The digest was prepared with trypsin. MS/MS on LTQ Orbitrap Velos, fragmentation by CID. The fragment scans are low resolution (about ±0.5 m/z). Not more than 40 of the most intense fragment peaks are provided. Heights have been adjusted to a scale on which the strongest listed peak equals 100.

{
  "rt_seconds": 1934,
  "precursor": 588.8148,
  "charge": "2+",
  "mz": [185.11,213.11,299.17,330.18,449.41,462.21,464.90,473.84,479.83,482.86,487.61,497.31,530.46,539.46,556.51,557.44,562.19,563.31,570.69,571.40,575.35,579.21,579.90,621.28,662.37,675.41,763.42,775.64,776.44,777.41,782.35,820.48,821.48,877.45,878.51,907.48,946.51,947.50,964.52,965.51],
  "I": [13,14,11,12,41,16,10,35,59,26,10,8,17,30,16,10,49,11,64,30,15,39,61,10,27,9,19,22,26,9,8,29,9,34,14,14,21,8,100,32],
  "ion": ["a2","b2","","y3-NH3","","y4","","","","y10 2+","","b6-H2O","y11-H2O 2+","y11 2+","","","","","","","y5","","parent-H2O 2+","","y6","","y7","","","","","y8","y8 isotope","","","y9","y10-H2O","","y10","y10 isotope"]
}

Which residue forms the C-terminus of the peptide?
Arginine, R.

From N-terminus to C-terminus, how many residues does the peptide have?
The peptide is 12 residues long.

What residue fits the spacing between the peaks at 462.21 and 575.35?
Delta = 113.14; match: leucine or isoleucine (L/I) (residue mass 113.08).

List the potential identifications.
VIGSGTSLDTAR
Probability correct: 99%
Also possible: n/a

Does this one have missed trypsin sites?
No missed sites.

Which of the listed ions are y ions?
y4, y5, y6, y7, y8, y9, y10 and y11.

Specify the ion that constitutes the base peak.
m/z 964.52 = y10; the last 10 residues (GSGTSLDTAR), charge 1+.

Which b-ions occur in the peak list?
b2.